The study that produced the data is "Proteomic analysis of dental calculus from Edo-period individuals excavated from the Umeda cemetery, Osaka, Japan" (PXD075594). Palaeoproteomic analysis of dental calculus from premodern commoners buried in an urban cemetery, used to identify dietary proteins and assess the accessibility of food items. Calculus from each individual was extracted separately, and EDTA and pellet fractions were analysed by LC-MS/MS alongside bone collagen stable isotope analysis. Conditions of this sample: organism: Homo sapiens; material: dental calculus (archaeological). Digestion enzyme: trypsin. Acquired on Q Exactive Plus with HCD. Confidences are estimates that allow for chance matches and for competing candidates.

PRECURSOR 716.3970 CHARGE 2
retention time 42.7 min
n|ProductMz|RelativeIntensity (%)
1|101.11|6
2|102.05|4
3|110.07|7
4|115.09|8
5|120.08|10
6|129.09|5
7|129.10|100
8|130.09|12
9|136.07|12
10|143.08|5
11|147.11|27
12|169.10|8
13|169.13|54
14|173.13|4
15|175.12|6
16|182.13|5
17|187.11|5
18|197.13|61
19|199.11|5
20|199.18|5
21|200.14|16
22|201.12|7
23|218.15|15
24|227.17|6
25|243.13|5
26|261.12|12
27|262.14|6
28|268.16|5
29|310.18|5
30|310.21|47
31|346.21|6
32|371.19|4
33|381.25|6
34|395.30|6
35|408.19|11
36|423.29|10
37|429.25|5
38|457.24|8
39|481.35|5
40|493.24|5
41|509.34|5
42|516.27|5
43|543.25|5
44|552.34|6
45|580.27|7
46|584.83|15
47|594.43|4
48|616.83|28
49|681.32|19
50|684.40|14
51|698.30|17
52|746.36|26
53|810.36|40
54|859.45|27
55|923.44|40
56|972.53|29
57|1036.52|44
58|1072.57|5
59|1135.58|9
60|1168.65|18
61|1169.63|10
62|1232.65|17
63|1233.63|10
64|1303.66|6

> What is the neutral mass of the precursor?
Taking the proton mass 1.00728 off the m/z and then multiplying by 2 gives 1430.779 Da.

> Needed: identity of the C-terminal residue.
The residue is lysine (K).

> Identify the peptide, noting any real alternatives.
1. KAPVLIQ(deam)TSM(ox)GAAK (confidence 99%)

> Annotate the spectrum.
{"147.11": "y1", "218.15": "y2", "346.21": "y4", "493.24": "y5", "580.27": "y6", "681.32": "y7", "810.36": "y8", "923.44": "y9", "1036.52": "y10", "1135.58": "y11", "1232.65": "y12", "616.83": "y12++", "1303.66": "y13", "200.14": "b2", "509.34": "b5", "129.10": "y1-H2O", "130.09": "y1-NH3", "201.12": "y2-NH3", "429.25": "y5-CH4SO", "516.27": "y6-CH4SO", "746.36": "y8-CH4SO", "859.45": "y9-CH4SO", "972.53": "y10-CH4SO", "1168.65": "y12-CH4SO", "584.83": "y12-CH4SO++", "182.13": "b2-H2O", "101.11": "a1", "481.35": "a5", "268.16": "internal APV", "310.21": "internal PVL", "381.25": "internal APVL", "423.29": "internal PVLI", "552.34": "internal PVLIQ(deam)"}

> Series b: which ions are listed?
b2 and b5.